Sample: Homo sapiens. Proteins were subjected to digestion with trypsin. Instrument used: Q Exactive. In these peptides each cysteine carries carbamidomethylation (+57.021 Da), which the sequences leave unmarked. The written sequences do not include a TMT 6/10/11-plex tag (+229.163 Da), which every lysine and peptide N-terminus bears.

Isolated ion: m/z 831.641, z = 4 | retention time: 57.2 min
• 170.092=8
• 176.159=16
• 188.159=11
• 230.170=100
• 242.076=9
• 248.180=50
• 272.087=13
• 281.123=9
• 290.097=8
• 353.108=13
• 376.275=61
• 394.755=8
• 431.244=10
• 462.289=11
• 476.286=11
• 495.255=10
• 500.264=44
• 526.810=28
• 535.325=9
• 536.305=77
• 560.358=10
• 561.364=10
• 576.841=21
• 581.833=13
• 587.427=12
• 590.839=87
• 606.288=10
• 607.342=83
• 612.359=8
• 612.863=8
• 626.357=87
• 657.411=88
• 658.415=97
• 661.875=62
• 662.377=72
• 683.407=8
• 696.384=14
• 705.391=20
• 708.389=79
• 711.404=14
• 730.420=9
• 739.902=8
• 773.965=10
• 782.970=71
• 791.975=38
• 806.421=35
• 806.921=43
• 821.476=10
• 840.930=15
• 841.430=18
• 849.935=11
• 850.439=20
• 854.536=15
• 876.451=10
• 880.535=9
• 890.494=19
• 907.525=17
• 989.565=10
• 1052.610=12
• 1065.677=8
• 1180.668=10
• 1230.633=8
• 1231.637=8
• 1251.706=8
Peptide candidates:
* KGGSYTQAASSDS[+79.9663]AQGSDVS[+79.9663]LTACK [60%]
* KGGSYTQAASSDSAQGS[+79.9663]DVS[+79.9663]LTACK [20%]
* KGGSYTQAASS[+79.9663]DSAQGSDVS[+79.9663]LTACK [10%]
* KGGSYTQAAS[+79.9663]SDSAQGSDVS[+79.9663]LTACK [5%]
The doubt is over which residue is modified.
Observed mass: 3322.535 Da
Fragment matches (top candidate):
* 230.170 = tag ion
* 272.087 = int(SSD-H2O)
* 290.097 = int(SSD)
* 376.275 = y1
* 394.755 = b4++
* 476.286 = b5++
* 526.810 = b6++
* 536.305 = y2
* 581.833 = b7-H2O++
* 587.427 = b1
* 590.839 = b7++
* 607.342 = y3
* 626.357 = b8++
* 661.875 = b9++
* 662.377 = b9++ M+1
* 696.384 = b10-H2O++
* 705.391 = b10++
* 708.389 = y4
* 739.902 = b11-H2O++
* 806.421 = b12++
* 806.921 = b12++ M+1
* 821.476 = y5
* 840.930 = b13-H3PO4++
* 841.430 = b13-H3PO4++ M+1
* 876.451 = b14-H3PO4++
* 890.494 = y6-H3PO4
* 989.565 = y7-H3PO4
* 1052.610 = b6
* 1180.668 = b7
* 1251.706 = b8